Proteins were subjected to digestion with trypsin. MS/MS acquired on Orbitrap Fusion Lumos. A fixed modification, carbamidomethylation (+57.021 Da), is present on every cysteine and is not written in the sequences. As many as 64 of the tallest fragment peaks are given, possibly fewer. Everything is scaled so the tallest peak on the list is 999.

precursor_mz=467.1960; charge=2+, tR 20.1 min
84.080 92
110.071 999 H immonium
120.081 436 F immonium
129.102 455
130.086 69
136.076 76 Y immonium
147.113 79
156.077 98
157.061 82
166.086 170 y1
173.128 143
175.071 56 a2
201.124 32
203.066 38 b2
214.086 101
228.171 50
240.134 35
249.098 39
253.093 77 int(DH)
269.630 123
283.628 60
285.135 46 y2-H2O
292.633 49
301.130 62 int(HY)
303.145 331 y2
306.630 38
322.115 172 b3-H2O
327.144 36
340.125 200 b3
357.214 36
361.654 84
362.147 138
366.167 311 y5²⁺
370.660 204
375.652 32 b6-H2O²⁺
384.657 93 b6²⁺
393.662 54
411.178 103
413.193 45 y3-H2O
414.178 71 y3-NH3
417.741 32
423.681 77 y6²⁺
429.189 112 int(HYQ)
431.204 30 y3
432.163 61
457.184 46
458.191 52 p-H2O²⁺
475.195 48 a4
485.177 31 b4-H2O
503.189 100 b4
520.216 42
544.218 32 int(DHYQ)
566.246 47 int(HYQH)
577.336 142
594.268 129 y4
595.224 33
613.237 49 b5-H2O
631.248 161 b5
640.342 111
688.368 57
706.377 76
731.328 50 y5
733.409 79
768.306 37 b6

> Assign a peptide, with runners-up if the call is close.
1. SDHYQHF (99%)

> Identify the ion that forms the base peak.
The signal at m/z 110.071 is annotated H immonium: the immonium ion of histidine.

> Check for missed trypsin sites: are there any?
Count: 0.

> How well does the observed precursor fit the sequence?
Calculation gives m/z 467.1961, hence an error of -0.2 ppm.